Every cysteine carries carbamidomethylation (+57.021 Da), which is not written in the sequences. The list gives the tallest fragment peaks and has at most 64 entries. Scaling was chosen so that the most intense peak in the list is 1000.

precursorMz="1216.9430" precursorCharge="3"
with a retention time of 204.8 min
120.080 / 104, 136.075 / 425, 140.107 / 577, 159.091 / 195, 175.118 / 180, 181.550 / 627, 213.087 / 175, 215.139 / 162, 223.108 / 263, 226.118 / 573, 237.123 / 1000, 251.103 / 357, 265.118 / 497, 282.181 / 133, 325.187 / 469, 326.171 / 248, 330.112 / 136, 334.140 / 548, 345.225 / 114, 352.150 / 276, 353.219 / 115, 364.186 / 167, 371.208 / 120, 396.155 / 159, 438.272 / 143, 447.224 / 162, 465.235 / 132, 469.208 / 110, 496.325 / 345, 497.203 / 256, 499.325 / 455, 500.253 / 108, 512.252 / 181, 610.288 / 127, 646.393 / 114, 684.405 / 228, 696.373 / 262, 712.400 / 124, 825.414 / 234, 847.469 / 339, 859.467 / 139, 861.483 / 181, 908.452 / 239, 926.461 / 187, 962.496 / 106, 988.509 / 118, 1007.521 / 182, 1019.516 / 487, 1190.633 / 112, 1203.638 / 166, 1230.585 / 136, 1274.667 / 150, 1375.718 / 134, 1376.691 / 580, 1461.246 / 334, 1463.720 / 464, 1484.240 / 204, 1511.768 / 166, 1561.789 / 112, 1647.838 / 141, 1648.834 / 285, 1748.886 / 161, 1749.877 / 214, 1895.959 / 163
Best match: TYSYLTPDLWK[+56.0262]ETVFTK[+56.0262]SPYQEFTDHLVK
Confidence: 0.35
Other contenders: another sequence or form (0.65)
Neutral mass: 3647.807 Da
What each peak is: {"120.08": "imm(F)", "136.08": "imm(Y)", "159.09": "imm(W)", "237.12": "a2", "265.12": "b2", "326.17": "int PDL", "334.14": "b3-H2O", "352.15": "b3", "364.19": "int SYL", "465.24": "int SYLT", "496.33": "y4", "497.20": "b4-H2O", "500.25": "int WK[+56.0262]E", "512.25": "int PDLW", "610.29": "b5-H2O", "696.37": "int PDLWK[+56.0262]", "712.40": "y6", "825.41": "int PDLWK[+56.0262]E", "859.47": "y7", "988.51": "y8", "1376.69": "y11", "1463.72": "y12", "1647.84": "y13", "1748.89": "y14", "1749.88": "y14 iso1", "1895.96": "y15"}

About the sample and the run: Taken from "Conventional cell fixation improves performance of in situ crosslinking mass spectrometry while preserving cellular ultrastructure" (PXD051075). Species listed for the study: Escherichia coli and Homo sapiens. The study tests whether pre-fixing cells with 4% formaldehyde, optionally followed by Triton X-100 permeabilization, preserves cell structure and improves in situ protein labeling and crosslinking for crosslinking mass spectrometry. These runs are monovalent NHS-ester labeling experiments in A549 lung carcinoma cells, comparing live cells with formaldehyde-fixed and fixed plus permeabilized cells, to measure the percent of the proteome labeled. Recorded for this sample: strain: A549; material: cells; treatment: 4% formaldehyde fixation; dose: 1 mM labeling reagent; time: 30 min labeling; medium: Ham's F-12K with 10% FBS. For digestion, trypsin was used. Peptides were fragmented with HCD and the spectra were recorded on Orbitrap Eclipse.